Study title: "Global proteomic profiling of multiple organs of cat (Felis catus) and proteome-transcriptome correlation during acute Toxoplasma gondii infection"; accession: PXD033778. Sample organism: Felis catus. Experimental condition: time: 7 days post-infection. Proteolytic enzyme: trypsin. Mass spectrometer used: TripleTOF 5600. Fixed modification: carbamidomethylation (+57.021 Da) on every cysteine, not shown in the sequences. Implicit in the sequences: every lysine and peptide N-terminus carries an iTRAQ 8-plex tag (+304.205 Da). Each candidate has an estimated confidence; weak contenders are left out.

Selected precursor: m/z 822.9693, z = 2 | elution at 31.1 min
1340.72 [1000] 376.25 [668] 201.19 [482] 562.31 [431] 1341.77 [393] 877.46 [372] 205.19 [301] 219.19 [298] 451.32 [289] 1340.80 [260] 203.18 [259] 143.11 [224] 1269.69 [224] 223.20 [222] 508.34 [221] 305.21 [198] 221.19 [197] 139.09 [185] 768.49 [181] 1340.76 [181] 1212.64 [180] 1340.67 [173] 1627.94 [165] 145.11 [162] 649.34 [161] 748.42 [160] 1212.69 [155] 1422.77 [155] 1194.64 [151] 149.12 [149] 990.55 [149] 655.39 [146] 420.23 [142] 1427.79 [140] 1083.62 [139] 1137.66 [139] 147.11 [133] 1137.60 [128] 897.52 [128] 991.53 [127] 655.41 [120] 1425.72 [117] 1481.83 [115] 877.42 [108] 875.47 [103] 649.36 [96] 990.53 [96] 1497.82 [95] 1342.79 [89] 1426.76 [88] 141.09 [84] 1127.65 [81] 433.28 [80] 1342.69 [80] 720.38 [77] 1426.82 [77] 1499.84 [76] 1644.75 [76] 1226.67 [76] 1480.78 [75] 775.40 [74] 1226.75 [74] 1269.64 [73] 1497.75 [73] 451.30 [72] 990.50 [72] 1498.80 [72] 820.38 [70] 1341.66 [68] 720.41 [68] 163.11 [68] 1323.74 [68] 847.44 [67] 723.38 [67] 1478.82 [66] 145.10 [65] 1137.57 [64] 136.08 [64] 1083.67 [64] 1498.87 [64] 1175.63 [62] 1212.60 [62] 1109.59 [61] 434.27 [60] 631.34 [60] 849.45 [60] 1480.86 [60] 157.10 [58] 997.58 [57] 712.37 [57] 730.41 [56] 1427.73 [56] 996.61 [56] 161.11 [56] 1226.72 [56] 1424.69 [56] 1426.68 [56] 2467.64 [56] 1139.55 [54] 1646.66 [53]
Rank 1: AGESVELFGK
ID confidence: 0.99
PTMs: only the fixed ones
Chemical formula: C60[13C]14H121N17[15N]2O22
Monoisotopic mass: 1643.9344 Da
Backbone bonds with an ion: 9 of 9
Species: Felis catus
Measured neutral mass: 1643.924 Da
Matched peaks: 376.25: b1, 562.31: b3, 877.46: b6, 451.32: y1, 1269.69: y9, 508.34: y2, 768.49: y4, 649.34: b4, 748.42: b5, 1212.69: y8, 1194.64: b9, 990.55: b7, 1083.62: y7, 1137.60: b8, 897.52: y5, 655.41: y3, 433.28: b2, 720.41: a5, 631.34: b4-H2O, 730.41: b5-H2O, 996.61: y6